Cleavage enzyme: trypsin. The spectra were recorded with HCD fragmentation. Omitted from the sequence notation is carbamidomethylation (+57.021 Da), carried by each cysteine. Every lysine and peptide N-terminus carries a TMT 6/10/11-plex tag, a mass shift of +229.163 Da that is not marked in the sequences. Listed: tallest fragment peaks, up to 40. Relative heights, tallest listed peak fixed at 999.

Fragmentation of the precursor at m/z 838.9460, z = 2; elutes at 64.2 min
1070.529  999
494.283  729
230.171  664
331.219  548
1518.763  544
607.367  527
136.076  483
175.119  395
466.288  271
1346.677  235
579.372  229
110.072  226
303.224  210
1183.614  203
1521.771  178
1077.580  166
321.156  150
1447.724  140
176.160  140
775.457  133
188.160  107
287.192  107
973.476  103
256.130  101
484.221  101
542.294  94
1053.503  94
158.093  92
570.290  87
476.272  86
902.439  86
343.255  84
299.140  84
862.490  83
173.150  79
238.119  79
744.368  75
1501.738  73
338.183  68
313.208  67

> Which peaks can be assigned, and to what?
y1 (175.119), y2 (338.183), y6 (744.368), y8 (902.439), y9 (973.476), y10 (1070.529), y11 (1183.614), y12 (1346.677), b1 (331.219), b2 (494.283), b3 (607.367), b5 (775.457), b6 (862.490), b9 (1077.580), y1-NH3 (158.093), y2-NH3 (321.156), y3-NH3 (484.221), y10-NH3 (1053.503), b2-H2O (476.272), a1 (303.224), a2 (466.288), a3 (579.372), internal PAS-H2O (238.119), internal PAS (256.130), imm Y (136.076), cleaved tag (230.171)

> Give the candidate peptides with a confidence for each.
TYLPASASGVYYR
Assignment confidence: almost certain, 99%

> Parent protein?
Dolichyl-diphosphooligosaccharide--protein glycosyltransferase subunit 1 (CG33303-RA, R9S0M5), residues 276 to 288 (shared; other genes: 2).

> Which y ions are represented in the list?
y1, y2, y6, y8, y9, y10, y11 and y12.

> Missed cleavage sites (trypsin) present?
No missed cleavages.